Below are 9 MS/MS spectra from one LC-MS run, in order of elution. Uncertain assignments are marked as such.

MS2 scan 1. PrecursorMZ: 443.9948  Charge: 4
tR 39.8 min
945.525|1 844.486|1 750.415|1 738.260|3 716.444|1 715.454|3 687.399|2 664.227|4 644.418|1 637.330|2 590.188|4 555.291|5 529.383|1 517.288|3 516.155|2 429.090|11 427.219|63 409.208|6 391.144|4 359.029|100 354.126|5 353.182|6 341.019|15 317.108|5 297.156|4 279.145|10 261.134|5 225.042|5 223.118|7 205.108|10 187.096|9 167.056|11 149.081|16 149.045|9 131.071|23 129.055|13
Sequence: EKQNVDITEADIIRK with an M+1 precursor
Match confidence: fairly high
Elemental formula: C75H130N22O27
Protein's organism: Plasmodium falciparum
Fragment annotation: 529.383 y4; 644.418 y5; 715.454 y6; 844.486 y7; 945.525 y8

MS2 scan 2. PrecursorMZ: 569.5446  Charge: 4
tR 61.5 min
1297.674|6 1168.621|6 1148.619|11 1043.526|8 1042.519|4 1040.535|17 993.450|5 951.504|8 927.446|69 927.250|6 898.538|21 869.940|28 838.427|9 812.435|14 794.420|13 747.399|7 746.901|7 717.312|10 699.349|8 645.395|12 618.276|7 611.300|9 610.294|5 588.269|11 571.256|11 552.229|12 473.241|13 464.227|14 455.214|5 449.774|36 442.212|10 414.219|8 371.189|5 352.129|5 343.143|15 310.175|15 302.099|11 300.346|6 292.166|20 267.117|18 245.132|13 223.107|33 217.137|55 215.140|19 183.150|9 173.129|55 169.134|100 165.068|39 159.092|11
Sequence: LMYKPMNVEKLPLEDYYK with an M+1 precursor
Match confidence: high
Elemental formula: C106H164N22O29S2
Protein's organism: Plasmodium falciparum
Fragment annotation: 217.137 a2; 245.132 b2; 292.166 y2-H2O; 310.175 y2; 343.143 int. PMN; 442.212 int. PMNV; 455.214 int. PLED; 464.227 y7++; 473.241 y3; 571.256 int. PMNVE; 588.269 y4; 618.276 int. PLEDY; 699.349 int. PMNVEK; 717.312 y5; 869.940 y14++; 927.446 y7; 1040.535 y8; 1168.621 y9; 1297.674 y10

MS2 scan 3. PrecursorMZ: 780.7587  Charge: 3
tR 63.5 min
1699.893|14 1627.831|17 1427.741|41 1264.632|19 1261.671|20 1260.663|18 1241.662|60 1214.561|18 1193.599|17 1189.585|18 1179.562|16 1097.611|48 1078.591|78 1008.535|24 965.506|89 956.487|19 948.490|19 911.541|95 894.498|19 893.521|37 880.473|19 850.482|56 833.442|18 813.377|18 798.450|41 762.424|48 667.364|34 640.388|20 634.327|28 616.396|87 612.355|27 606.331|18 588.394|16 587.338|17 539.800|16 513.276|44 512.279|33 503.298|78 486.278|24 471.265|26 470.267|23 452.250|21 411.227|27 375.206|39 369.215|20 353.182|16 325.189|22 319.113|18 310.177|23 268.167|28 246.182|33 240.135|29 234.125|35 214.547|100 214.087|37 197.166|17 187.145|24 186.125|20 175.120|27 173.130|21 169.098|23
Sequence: KANINVASIWYLDNKNTFVK with an M+2 precursor
Match confidence: high
Elemental formula: C108H168N28O30
Protein's organism: Plasmodium falciparum
Fragment annotation: 246.182 y2; 539.800 y9++; 640.388 b6; 798.450 b8; 833.442 y7-NH3; 850.482 y7; 893.521 b9-H2O; 894.498 b9-NH3; 911.541 b9; 948.490 y8-NH3; 956.487 y16++; 965.506 y8; 1078.591 y9; 1097.611 b10; 1241.662 y10; 1260.663 b11; 1261.671 b11 isotope; 1427.741 y11; 1627.831 y13

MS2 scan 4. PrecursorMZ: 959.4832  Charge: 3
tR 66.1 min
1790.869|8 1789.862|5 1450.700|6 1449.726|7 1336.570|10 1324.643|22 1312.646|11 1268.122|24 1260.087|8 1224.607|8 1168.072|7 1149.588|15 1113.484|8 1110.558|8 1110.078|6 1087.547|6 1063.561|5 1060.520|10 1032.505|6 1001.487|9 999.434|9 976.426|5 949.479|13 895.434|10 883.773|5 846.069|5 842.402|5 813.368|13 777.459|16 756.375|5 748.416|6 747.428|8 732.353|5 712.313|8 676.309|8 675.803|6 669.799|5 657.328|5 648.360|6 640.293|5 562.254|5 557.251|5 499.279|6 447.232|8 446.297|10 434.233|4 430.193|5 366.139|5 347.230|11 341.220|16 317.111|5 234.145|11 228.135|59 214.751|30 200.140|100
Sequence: NILSNDVTQTPDKHYSISDVSDVLSK with an M+1 precursor
Match confidence: high
Elemental formula: C123H199N33O46
Protein's organism: Plasmodium falciparum
Fragment annotation: 200.140 a2; 228.135 b2; 234.145 y2; 317.111 int. SND; 341.220 b3; 347.230 y3; 430.193 int. LSND; 446.297 y4; 640.293 b6-NH3; 648.360 y6; 657.328 b6; 747.428 y7; 756.375 b7; 949.479 y9; 1001.487 y18-NH3++; 1060.520 y19++; 1110.078 y20++; 1149.588 y11; 1224.607 y22++; 1268.122 y23++; 1312.646 y12; 1324.643 y24++; 1449.726 y13; 1789.862 y16; 1790.869 y16 isotope

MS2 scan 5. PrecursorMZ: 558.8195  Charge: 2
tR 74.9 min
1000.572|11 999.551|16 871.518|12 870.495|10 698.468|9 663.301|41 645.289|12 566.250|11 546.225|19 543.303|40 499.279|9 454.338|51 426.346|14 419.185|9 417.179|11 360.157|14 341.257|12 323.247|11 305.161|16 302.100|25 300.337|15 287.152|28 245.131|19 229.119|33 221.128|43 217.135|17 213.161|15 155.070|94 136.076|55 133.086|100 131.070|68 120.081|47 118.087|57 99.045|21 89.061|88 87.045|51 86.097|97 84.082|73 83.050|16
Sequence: KLVLPFN[+0.9840]GEV
Match confidence: fairly high
Elemental formula: C53H85N11O15
Protein's organism: Plasmodium falciparum
Fragment annotation: 84.082 immonium K-NH3; 86.097 immonium L/I; 118.087 y1; 120.081 immonium F; 229.119 y2-H2O; 302.100 int. N[+0.9840]GE; 323.247 b3-H2O; 341.257 b3; 360.157 int. PFN[+0.9840]; 417.179 int. PFN[+0.9840]G; 419.185 y4; 426.346 a4; 454.338 b4; 546.225 int. PFN[+0.9840]GE; 566.250 y5; 645.289 y6-H2O; 663.301 y6; 698.468 b6; 870.495 b8; 999.551 b9

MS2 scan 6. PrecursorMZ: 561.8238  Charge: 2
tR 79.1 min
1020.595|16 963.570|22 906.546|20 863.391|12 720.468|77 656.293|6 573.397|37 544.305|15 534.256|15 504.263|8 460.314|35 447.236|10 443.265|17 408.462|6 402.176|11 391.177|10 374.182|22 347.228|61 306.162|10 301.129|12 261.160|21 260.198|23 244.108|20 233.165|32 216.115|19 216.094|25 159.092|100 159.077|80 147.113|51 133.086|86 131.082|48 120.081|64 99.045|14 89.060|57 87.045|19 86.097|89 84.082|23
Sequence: TGGWFIISIK with an M+1 precursor
Match confidence: high
Elemental formula: C55H84N12O13
Protein's organism: Plasmodium falciparum
Fragment annotation: 84.082 immonium K-NH3; 86.097 immonium L/I; 120.081 immonium F; 131.082 a2; 147.113 y1; 159.077 b2; 159.092 immonium W; 216.115 int. GW-CO; 233.165 int. FI-CO; 244.108 int. GW; 260.198 y2; 261.160 int. FI; 301.129 int. GGW; 347.228 y3; 374.182 a4; 391.177 int. GWF; 402.176 b4; 460.314 y4; 504.263 int. GWFI; 573.397 y5; 720.468 y6; 906.546 y7; 963.570 y8; 1020.595 y9

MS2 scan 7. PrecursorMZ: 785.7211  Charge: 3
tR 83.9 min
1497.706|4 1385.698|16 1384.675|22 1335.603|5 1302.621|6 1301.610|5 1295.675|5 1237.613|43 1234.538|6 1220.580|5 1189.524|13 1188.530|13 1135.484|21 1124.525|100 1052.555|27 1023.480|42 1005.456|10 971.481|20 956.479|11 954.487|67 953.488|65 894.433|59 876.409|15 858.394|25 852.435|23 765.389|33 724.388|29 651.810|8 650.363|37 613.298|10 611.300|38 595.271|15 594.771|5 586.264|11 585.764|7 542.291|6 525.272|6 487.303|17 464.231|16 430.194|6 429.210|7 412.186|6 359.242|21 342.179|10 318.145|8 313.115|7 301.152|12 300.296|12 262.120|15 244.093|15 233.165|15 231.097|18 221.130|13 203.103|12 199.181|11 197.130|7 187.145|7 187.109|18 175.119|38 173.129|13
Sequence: FNNAADKN[+0.9840]PSEIVTQIFSMAR with an M+1 precursor
Match confidence: fairly high
Elemental formula: C102H160N28O34S
Protein's organism: Plasmodium falciparum
Fragment annotation: 175.119 y1; 262.120 b2; 430.194 int. ADKN[+0.9840]; 464.231 y4; 586.264 b11-H2O++; 595.271 b11++; 611.300 y5; 651.810 b12++; 724.388 y6; 852.435 y7; 858.394 b8-H2O; 953.488 y8; 954.487 y17++; 1052.555 y9; 1189.524 b11; 1302.621 b12

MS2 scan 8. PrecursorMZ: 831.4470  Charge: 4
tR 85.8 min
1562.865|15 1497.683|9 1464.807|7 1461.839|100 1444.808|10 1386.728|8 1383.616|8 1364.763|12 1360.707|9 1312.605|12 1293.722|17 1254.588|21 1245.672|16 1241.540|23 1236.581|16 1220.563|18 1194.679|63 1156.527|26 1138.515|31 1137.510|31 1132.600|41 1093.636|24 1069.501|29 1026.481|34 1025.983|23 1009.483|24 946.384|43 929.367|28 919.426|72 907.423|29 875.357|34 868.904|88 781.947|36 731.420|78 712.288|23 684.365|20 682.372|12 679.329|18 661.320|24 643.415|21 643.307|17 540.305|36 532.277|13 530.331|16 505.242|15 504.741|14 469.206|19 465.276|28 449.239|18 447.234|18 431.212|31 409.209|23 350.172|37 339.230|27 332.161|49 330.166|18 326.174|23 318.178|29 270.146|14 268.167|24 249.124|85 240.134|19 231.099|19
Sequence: TFTVTEKPEVIDASELTPAVTTYK[+58.0055]LVINGK
Match confidence: medium
Fragment annotation: 231.099 int. TE; 249.124 b2; 268.167 int. PAV; 270.146 int. TPA; 318.178 y3; 326.174 int. PEV; 330.166 int. VTE; 332.161 b3-H2O; 350.172 b3; 431.212 int. TVTE; 449.239 b4; 530.331 y5; 532.277 b5-H2O; 643.415 y6; 661.320 b6-H2O; 679.329 b6; 731.420 y13++; 781.947 y14++; 1093.636 y9; 1132.600 b10; 1194.679 y10; 1245.672 b11; 1360.707 b12; 1364.763 y12; 1444.808 y13-NH3; 1461.839 y13; 1562.865 y14

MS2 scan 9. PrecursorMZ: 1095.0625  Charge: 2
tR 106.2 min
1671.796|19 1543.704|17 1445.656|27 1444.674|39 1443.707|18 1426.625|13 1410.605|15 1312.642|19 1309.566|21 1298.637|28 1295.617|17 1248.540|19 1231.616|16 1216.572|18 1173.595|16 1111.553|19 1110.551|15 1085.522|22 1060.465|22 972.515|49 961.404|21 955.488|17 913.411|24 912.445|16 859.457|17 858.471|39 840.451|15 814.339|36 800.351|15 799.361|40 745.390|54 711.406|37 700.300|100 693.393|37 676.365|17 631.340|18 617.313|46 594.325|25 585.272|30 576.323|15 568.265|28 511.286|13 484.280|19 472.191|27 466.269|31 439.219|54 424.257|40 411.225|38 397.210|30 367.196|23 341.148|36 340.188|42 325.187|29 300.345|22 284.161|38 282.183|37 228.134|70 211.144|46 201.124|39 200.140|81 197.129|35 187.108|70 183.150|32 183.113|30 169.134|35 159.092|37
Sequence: NLPVSTVFNPNEMIDVISVT
Match confidence: high
Elemental formula: C97H157N23O32S
Protein's organism: Plasmodium falciparum
Specificity: one end was not made by the enzyme
Fragment annotation: 200.140 a2; 201.124 y2-H2O; 228.134 b2; 284.161 int. PVS; 325.187 b3; 341.148 int. PNE; 424.257 b4; 484.280 int. PVSTV; 511.286 b5; 585.272 int. PNEMI; 594.325 b6-H2O; 693.393 b7-H2O; 700.300 int. PNEMID; 711.406 b7; 840.451 b8-H2O; 858.471 b8; 859.457 y8-H2O; 955.488 b9-NH3; 972.515 b9; 1295.617 b12-NH3; 1312.642 b12; 1443.707 b13; 1671.796 b15

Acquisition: Source organism: Plasmodium falciparum 3D7. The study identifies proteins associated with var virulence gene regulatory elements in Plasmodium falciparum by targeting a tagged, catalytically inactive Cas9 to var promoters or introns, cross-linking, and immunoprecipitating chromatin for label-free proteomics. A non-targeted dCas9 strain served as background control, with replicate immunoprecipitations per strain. Formaldehyde cross-linked ring-stage parasites, nuclear chromatin sonicated, anti-HA immunoprecipitation of dCas9-3HA, on-bead trypsin/LysC digestion, C18 StageTip desalting; nanoLC-MS/MS data-dependent label-free on Q Exactive HF-X. Sample details: strain: 3D7. Peptides were produced with trypsin as the protease. The instrument in this experiment was Q Exactive HF-X; ions were fragmented by HCD.